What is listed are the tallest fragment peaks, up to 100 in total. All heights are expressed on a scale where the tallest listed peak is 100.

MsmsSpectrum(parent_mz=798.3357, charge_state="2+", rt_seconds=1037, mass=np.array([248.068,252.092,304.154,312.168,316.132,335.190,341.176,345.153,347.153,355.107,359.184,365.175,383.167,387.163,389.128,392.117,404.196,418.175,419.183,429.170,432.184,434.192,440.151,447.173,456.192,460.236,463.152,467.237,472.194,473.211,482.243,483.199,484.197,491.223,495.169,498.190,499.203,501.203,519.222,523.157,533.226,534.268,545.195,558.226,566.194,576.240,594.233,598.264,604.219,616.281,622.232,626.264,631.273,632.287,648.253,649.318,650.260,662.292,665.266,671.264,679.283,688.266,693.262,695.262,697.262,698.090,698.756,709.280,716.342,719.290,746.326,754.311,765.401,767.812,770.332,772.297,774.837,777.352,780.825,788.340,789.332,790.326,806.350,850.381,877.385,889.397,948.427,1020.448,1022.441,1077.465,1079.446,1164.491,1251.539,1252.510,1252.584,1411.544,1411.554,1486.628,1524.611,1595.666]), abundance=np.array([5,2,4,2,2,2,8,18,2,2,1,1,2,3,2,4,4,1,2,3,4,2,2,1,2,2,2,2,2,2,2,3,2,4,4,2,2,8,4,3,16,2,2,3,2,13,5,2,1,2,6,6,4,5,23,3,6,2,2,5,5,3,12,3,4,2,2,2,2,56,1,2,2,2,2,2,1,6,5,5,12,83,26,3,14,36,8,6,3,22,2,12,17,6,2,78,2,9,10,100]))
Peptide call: ALC[Carbamidomethyl]SSGMVAADNDER - 0.99
Theoretical neutral mass: 1594.6716 Da
Backbone bonds with an ion: 11 of 14
Stretches of unproven order: A1-L2, D13-R15
Fragment assignments:
1595.666	parent
790.326	y7
719.290	y6
889.397	y8
806.350	b8
648.253	y5
1077.465	y10
345.153	b3
1251.539	y12
533.226	y4
877.385	b9
576.240	b6
1164.491	y11
789.332	parent-H2O 2+
948.427	b10
626.264	y12 2+
1020.448	y9
248.068	int C[Carbamidomethyl]S
788.340	b8-H2O
519.222	b5
404.196	a4
432.184	b4
491.223	a5
387.163	y7-NH3 2+
558.226	b6-H2O
419.183	y3
1411.554	y13
754.311	y14-NH3 2+

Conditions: Proteins were subjected to digestion with trypsin.